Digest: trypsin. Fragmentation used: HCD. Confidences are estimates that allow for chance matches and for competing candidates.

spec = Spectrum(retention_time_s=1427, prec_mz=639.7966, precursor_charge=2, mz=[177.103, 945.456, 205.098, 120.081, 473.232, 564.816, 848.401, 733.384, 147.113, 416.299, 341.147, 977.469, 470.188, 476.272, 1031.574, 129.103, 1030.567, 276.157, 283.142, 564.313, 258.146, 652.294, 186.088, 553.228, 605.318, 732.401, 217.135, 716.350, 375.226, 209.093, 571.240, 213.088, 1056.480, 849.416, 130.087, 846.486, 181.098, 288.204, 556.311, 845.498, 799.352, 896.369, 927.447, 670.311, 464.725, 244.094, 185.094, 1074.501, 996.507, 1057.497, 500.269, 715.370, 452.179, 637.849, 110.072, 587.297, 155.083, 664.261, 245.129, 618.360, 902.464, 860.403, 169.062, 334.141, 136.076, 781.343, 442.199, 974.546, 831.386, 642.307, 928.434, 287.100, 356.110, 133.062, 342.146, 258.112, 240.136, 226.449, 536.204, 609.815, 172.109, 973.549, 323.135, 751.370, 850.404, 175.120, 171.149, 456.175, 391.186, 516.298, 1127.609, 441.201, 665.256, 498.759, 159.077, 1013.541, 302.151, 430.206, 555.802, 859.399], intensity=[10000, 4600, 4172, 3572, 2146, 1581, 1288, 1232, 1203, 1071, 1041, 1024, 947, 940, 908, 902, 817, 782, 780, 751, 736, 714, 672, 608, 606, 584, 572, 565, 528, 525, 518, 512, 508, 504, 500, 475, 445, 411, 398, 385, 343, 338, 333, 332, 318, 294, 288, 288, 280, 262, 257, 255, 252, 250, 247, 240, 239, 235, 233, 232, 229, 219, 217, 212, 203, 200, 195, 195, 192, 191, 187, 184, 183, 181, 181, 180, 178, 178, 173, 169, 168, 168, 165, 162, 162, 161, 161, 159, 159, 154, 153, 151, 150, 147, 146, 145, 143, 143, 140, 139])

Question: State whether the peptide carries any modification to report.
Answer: No reportable modification.

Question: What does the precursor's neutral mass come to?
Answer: 1277.579 Da, where the mass equals 2 times (m/z − 1.00728).

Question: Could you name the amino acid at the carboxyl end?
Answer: K, that is, lysine.

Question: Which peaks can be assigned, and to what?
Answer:
ion	m/z
imm. F	120.081
y1-H2O	129.103
y1-NH3	130.087
y1	147.113
a2	177.103
int. PD-CO	185.094
b2	205.098
int. PD	213.088
int. DQ	244.094
y2-H2O	258.146
y2	276.157
b3	334.141
int. PDQ	341.147
y3	375.226
int. EPDQ	470.188
y8++	473.232
y4	476.272
int. PDQET	571.240
y5	605.318
int. PDQETV	670.311
y6-H2O	715.370
y6-NH3	716.350
y7	848.401
y8-H2O	927.447
y8-NH3	928.434
y8	945.456
y9-H2O	1056.480
y9	1074.501

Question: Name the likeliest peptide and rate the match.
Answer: GFEPDQETVEK, 99%

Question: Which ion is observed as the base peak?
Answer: m/z 177.103 is identified as a2, representing the first 2 residues (GF), charge 1+, minus CO.

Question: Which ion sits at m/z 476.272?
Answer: The ion y4 gives the peak at m/z 476.272; it corresponds to the last 4 residues (TVEK), charge 1+.